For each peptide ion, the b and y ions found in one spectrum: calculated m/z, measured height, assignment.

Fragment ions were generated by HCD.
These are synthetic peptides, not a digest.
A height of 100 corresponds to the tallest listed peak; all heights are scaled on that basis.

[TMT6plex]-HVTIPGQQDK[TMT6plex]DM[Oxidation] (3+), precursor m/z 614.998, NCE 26
166.053,14 y1
281.080,5 y2
284.176,5 b3 2+
340.718,4 b4 2+
367.229,3 b1
389.245,2 b5 2+
417.755,2 b6 2+
441.215,5 y5 2+
466.298,3 b2
481.785,7 b7 2+
505.245,3 y6 2+
545.814,6 b8 2+
567.345,19 b3
582.282,100 y8 2+
603.327,4 b9 2+
638.338,8 y3
638.824,3 y9 2+
680.429,75 b4
753.365,14 y4
781.956,8 b10 2+
834.503,4 b6
839.470,4 b11 2+
881.424,9 y5
962.562,5 b7
1066.504,3 y7
1163.556,6 y8

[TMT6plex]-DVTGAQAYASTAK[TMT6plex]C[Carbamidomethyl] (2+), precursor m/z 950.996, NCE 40
179.048,1 y1
345.197,100 b1
444.266,37 b2
536.306,26 y2
545.313,24 b3
602.335,35 b4
607.344,18 y3
673.372,34 b5
708.391,12 y4
795.423,19 y5
801.430,43 b6
861.975,3 b13 2+
866.460,17 y6
872.468,28 b7
1029.524,10 y7
1035.531,13 b8
1100.561,7 y8
1106.568,8 b9
1193.600,3 b10
1228.619,3 y9
1294.648,2 b11
1356.678,3 y11
1365.685,1 b12
1457.726,1 y12

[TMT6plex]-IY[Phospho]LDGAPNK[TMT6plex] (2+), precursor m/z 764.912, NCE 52
343.254,100 b1
376.276,45 y1
490.319,16 y2
586.284,28 b2
587.371,34 y3
658.409,4 y4
699.368,5 b3
715.430,5 y5
814.395,21 b4
871.416,7 b5

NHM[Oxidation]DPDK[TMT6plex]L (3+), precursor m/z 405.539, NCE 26
132.102,38 y1
252.109,38 b2
257.589,9 b4 2+
306.116,6 b5 2+
351.223,7 y4 2+
399.145,14 b3
489.360,74 y2
514.171,100 b4
542.258,75 b7 2+
604.387,16 y3

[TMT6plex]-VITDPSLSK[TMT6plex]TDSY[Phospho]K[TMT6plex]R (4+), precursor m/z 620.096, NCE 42
175.119,20 y1
266.692,2 y2 2+
329.239,39 b1
388.207,1 y3 2+
431.723,53 y4 2+
442.323,21 b2
479.262,3 y7 3+
489.236,3 y5 2+
508.273,3 y8 3+
539.760,3 y6 2+
543.370,10 b3
545.967,2 y9 3+
607.329,48 y11 3+
658.397,100 b4
700.432,2 b9 2+
717.048,1 y14 3+
718.389,2 y7 2+
761.905,4 y8 2+
768.422,5 b14 3+
808.469,7 b11 2+
818.447,2 y9 2+
842.482,6 b6
862.439,8 y4
910.490,7 y11 2+
1018.527,1 y13 2+
1042.598,1 b8
1075.069,1 y14 2+
1078.513,1 y6

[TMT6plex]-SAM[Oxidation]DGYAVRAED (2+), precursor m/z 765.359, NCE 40
134.045,2 y1
263.087,1 y2
317.202,35 b1
334.124,2 y3
388.239,21 b2
490.226,8 y4
535.275,2 b3
589.294,6 y5
598.800,2 b9 2+
650.302,7 b4
660.331,8 y6
698.840,1 b11 2+
707.323,10 b5
823.394,5 y7
870.386,7 b6
880.416,100 y8
941.424,7 b7
995.443,14 y9

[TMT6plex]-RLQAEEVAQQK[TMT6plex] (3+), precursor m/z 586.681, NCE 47
193.639,11 b1 2+
250.181,2 b2 2+
314.211,15 b3 2+
349.729,8 b4 2+
376.276,85 y1
386.271,17 b1
414.250,80 b5 2+
478.772,100 b6 2+
499.355,16 b2
504.334,49 y2
528.306,16 b7 2+
563.825,4 b8 2+
627.414,6 b3
627.854,3 b9 2+
632.393,17 y3
698.451,6 b4
703.430,25 y4
827.494,25 b5
956.536,39 b6
1055.605,7 b7
1126.642,4 b8
1254.700,2 b9